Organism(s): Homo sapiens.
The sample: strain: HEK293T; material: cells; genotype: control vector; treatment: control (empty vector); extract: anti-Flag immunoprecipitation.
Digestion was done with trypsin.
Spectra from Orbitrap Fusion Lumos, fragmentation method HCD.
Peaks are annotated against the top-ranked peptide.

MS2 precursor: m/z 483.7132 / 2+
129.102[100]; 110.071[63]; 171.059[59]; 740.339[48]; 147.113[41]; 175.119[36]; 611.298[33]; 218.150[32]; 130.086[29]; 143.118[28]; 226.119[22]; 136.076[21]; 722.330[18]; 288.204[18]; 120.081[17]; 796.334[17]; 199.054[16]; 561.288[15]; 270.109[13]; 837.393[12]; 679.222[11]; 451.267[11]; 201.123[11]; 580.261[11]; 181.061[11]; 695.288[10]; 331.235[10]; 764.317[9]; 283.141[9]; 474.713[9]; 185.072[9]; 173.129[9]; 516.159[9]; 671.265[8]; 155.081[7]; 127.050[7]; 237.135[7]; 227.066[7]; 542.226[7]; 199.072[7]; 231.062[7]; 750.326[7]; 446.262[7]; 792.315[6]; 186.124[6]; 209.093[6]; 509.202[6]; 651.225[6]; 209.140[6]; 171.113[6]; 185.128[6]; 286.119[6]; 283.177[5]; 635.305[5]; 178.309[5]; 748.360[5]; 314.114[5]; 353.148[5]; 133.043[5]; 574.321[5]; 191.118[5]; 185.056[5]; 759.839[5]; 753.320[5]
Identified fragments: 175.119 (y1 +R) | 288.204 (y2 +I) | 451.267 (y3 +Y) | 611.298 (y4 +C[Carbamidomethyl]) | 722.330 (y5 +E[Dehydrated]) | 516.159 (b4) | 679.222 (b5 +Y) | 651.225 (a5) | 133.043 (immonium C(cam)) | 136.076 (immonium Y)
Best candidate: M[Oxidation]PE[Dehydrated]C[Carbamidomethyl]YIR [60%]
Neutral mass: 965.412 Da